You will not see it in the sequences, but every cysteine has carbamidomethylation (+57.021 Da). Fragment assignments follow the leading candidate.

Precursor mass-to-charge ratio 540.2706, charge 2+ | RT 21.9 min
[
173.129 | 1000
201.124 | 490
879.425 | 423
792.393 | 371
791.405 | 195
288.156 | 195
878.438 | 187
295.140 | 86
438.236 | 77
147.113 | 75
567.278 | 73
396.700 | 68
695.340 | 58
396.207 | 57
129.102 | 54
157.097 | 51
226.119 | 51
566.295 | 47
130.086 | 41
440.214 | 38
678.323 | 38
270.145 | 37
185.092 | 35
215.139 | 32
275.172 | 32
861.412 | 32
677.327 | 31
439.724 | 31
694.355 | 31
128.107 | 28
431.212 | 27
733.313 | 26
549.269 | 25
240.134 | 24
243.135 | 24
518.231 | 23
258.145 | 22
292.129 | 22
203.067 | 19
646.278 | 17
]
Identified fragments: y1-H2O 129.102 | y1-NH3 130.086 | y1 147.113 | SP-CO internal 157.097 | a2 173.129 | SP internal 185.092 | b2 201.124 | PQ internal 226.119 | y2-NH3 258.145 | b3-H2O 270.145 | y2 275.172 | b3 288.156 | YQ internal 292.129 | y6(2+) 396.700 | y7-H2O(2+) 431.212 | y3 438.236 | y7(2+) 440.214 | y4-H2O 549.269 | y4 567.278 | y5 695.340 | y6 792.393 | y7-H2O 861.412 | y7 879.425
Proposed sequence: SLSPQQ(+0.98)YQK, weak; else SLSPQ(+0.98)QYQK, weak
The site of the modification is ambiguous.
From protein: Interferon epsilon (IFNE, Q86WN2) | Protein positions: 66-74 | Observed mass: 1078.527 Da

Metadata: Origin (species): Homo sapiens. Peptides were generated by digestion with trypsin. Dissociation method: HCD.